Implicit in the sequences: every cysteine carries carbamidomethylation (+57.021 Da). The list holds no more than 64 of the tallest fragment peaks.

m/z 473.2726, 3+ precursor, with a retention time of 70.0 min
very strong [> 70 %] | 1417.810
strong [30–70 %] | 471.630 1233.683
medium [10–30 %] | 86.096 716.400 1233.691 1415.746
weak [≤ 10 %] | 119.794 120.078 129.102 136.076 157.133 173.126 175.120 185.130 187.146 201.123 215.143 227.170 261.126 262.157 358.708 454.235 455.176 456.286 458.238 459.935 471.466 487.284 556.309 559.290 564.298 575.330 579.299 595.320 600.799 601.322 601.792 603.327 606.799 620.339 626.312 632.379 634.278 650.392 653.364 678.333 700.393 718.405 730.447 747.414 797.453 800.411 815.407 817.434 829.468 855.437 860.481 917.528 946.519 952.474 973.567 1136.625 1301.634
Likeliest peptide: IAPYLIDKIESR
Est. probability: 0.70
Other possibilities: IAPYIIDKIESR (confidence 0.30)
Observed mass: 1416.796 Da
Assigned peaks for the first candidate: imm. L/I 86.096 | imm. Y 136.076 | a2 157.133 | y1 175.120 | b2 185.130 | y8^2 487.284 | y5 632.379 | y6 747.414 | y7 860.481 | y8 973.567 | y9 1136.625 | y10 1233.683 | precursor 1417.810

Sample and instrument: Taxon: Pseudomonas fluorescens. Conditions of this sample: material: cells; medium: BHI broth; time: 24 h growth; extract: whole-cell lysate, tryptic digest. The sample was digested using trypsin. Source instrument: TripleTOF 6600.